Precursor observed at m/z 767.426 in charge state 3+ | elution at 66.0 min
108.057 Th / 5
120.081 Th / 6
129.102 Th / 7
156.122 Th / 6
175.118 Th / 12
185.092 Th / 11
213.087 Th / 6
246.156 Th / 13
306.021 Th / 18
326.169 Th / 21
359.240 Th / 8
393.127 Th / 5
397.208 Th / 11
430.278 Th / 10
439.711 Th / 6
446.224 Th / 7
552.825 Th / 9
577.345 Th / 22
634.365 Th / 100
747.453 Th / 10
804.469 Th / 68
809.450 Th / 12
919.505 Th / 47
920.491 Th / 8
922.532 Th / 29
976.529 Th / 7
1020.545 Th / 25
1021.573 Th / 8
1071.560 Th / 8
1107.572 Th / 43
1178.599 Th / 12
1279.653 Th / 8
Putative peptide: DPLANKVALVTASTDGIGFAIAR
Estimated confidence: 99%
Next best: n/a
Mods: none
Explained intensity: 85%
Backbone bonds with an ion: 18 of 22
Observed mass: 2299.256 Da
Stretches of unproven order: D1-P2, N5-A8
Annotation:
- 175.12: y1
- 246.16: y2
- 359.24: y3
- 430.28: y4
- 577.35: y5
- 634.37: y6
- 747.45: y7
- 804.47: y8
- 919.51: y9
- 1020.55: y10
- 1107.57: y11
- 1178.60: y12
- 1279.65: y13
- 213.09: b2
- 326.17: b3
- 397.21: b4
- 809.45: b8
- 922.53: b9
- 552.83: b11-18^2+
- 185.09: a2
- 120.08: F immonium

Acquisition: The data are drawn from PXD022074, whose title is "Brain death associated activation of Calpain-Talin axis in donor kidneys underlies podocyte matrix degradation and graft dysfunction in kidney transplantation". The sample was taken from Homo sapiens. Experimental condition: run type: fraction series; material: kidney cortex biopsy, pooled; fraction: gel slice 18. Cleavage enzyme: trypsin. The instrument used was Q Exactive HF.